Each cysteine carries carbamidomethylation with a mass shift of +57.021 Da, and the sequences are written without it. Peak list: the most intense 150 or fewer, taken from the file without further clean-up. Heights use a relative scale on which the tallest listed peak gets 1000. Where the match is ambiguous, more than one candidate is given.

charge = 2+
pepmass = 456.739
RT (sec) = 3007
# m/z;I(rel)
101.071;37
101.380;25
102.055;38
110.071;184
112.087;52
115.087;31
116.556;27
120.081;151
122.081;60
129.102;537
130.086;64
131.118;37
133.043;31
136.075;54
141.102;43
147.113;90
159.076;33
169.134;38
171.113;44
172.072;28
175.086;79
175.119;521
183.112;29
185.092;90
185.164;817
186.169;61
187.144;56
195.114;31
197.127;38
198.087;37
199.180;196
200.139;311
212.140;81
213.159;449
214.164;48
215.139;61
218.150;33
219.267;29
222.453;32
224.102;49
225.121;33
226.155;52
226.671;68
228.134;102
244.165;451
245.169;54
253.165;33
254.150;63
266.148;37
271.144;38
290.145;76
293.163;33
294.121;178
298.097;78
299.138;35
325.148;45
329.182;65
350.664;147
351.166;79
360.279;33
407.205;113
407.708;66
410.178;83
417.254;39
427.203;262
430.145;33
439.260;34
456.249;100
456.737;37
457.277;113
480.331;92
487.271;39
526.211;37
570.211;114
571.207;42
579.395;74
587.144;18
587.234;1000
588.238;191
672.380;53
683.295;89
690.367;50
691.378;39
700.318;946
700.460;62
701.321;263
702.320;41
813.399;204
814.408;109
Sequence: VLICHDR
Confidence: high, 99%
Mods: only the fixed ones | Molecular formula: C38H65N13O11S | Protein: Phospholipid-binding protein (ybhB, Q1LRC1) | Location: 52-58 | Taxon: Cupriavidus metallidurans | Neutral mass: 911.463 Da | Cleavage: one end was not made by the enzyme | Order taken from the database: none
Matched peaks:
- y1, 175.119
- y2, 290.145
- y3, 427.203
- y4, 587.234
- y4++, 294.121
- y5, 700.318
- y5++, 350.664
- y6, 813.399
- y6++, 407.205
- b2, 213.159
- y3-NH3, 410.178
- y4-NH3, 570.211
- y5-NH3, 683.295
- a2, 185.164
- p++, 456.737
- CH internal, 298.097
- immonium H, 110.071
- immonium R-NH3, 112.087
- immonium C(cam), 133.043
- a2 13C, 186.169
- b2 13C, 214.164
- y5++ 13C, 351.166
- y6++ 13C, 407.708
- y4 13C, 588.238
- y5 13C, 701.321
- y5 13C2, 702.320
- y6 13C, 814.408

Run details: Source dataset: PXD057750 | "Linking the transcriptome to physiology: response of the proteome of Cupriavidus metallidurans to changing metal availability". Sample: Cupriavidus metallidurans CH34. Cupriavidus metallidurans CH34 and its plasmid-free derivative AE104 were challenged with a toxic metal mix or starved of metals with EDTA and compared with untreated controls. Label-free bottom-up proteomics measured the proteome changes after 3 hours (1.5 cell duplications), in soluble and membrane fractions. Sample conditions: medium: Tris-buffered mineral salt medium with sodium gluconate. Digestion of the proteins employed trypsin. Peptides were fragmented with HCD and the spectra were recorded on Orbitrap Exploris 480.